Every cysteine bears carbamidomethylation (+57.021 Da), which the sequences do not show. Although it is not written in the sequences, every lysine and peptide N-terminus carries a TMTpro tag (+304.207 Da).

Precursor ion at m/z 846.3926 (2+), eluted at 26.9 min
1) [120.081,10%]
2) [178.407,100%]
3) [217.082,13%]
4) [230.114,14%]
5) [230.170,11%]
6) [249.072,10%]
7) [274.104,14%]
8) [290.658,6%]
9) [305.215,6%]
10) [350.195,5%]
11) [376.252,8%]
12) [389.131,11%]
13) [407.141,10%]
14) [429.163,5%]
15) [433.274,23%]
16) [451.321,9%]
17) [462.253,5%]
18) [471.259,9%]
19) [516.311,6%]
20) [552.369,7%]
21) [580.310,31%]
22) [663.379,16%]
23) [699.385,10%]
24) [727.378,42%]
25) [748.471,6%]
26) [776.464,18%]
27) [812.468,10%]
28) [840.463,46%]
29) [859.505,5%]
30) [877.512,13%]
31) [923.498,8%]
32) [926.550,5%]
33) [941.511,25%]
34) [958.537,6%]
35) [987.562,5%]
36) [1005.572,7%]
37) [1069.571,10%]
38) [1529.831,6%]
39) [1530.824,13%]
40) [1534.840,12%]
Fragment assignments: 249.072 is y2 +DD, 407.141 is y4 +TG, 433.274 is b1 +Q, 580.310 is b2 +M[Oxidation], 727.378 is b3 +F, 840.463 is b4 +L, 941.511 is b5 +T, 1069.571 is b6 +Q, 389.131 is y4-H2O, 516.311 is b2-CH4SO, 663.379 is b3-CH4SO, 776.464 is b4-CH4SO, 877.512 is b5-CH4SO, 923.498 is b5-H2O, 1005.572 is b6-CH4SO, 699.385 is a3, 812.468 is a4, 217.082 is TD internal, 230.114 is TQ internal, 274.104 is DTG internal, 120.081 is imm(F), 305.215 is intact tag
Assignment: QM[Oxidation]FLTQTDTGDD 0.99
Modifications: oxidation on M2
Chemical formula: C64[13C]7H111N15[15N]2O28S
Theoretical neutral mass: 1690.7681 Da
Mass error: +1.5 ppm
Cleavages seen: 8 of 11
Protein: DNA-dependent protein kinase catalytic subunit (PRKDC, P78527)
Species: Homo sapiens
Neutral mass: 1690.771 Da
Residues the ladder does not order: T7-D8, T9-G10

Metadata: Biological source: Homo sapiens. Proteolytic enzyme: trypsin. Spectra from Orbitrap Fusion Lumos, fragmentation method HCD.